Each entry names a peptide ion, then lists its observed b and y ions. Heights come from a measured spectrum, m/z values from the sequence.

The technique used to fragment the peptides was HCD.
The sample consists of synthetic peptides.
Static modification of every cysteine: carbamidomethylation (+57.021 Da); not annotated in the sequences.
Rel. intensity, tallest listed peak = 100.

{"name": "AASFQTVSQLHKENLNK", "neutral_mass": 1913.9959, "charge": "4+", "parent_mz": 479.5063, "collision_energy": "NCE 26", "peak_list": [[131.081,1,"y2²⁺"],[143.081,28,"b2"],[147.113,4,"y1"],[230.114,8,"b3"],[261.156,5,"y2"],[373.214,1,"y6²⁺"],[374.240,1,"y3"],[377.182,3,"b4"],[404.223,5,"y10³⁺"],[437.246,4,"y11³⁺"],[441.743,7,"y7²⁺"],[470.928,3,"y12³⁺"],[488.283,2,"y4"],[498.285,7,"y8²⁺"],[505.241,4,"b5"],[513.614,5,"y13³⁺"],[562.315,6,"y9²⁺"],[562.637,6,"y14³⁺"],[591.648,7,"y15³⁺"],[605.831,100,"y10²⁺"],[615.327,3,"y16³⁺"],[617.325,5,"y5"],[655.365,33,"y11²⁺"],[705.889,64,"y12²⁺"],[745.420,6,"y6"],[769.918,34,"y13²⁺"],[843.452,2,"y14²⁺"],[882.479,6,"y7"],[995.563,3,"y8"]]}

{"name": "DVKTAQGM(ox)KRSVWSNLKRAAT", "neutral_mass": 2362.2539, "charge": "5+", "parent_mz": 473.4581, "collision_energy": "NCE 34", "peak_list": [[120.066,100,"y1"],[191.103,3,"y2"],[215.103,23,"b2"],[330.214,14,"y6²⁺"],[343.198,8,"b3"],[387.235,9,"y7²⁺"],[418.241,28,"y4"],[430.751,8,"y8²⁺"],[444.245,27,"b4"],[463.597,5,"y12³⁺"],[506.295,28,"y13³⁺"],[515.282,17,"b5"],[523.791,22,"y9²⁺"],[546.336,58,"y5"],[555.307,14,"y14³⁺"],[574.314,60,"y15³⁺"],[617.000,20,"y16³⁺"],[640.679,26,"y17³⁺"],[659.420,16,"y6"],[674.362,40,"y18³⁺"],[773.463,12,"y7"],[860.495,14,"y8"]]}

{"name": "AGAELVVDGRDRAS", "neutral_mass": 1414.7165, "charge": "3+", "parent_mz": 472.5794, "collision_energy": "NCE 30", "peak_list": [[106.050,2,"y1"],[129.066,27,"b2"],[177.087,1,"y2"],[200.103,15,"b3"],[329.146,8,"b4"],[331.172,49,"y6²⁺"],[333.188,6,"y3"],[388.686,16,"y7²⁺"],[438.220,28,"y8²⁺"],[442.230,2,"b5"],[448.215,1,"y4"],[487.754,65,"y9²⁺"],[541.298,1,"b6"],[544.296,100,"y10²⁺"],[608.818,63,"y11²⁺"],[620.326,1,"b12²⁺"],[644.336,36,"y12²⁺"],[661.338,3,"y6"],[672.847,57,"y13²⁺"],[755.393,1,"b8"],[776.365,1,"y7"],[875.433,1,"y8"]]}

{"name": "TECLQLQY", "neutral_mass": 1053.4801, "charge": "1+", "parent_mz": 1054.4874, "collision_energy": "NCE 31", "peak_list": [[231.098,14,"b2"],[310.140,19,"y2"],[391.128,81,"b3"],[423.224,12,"y3"],[504.212,56,"b4"],[551.282,14,"y4"],[632.271,84,"b5"],[664.366,6,"y5"],[745.355,100,"b6"],[873.413,24,"b7"]]}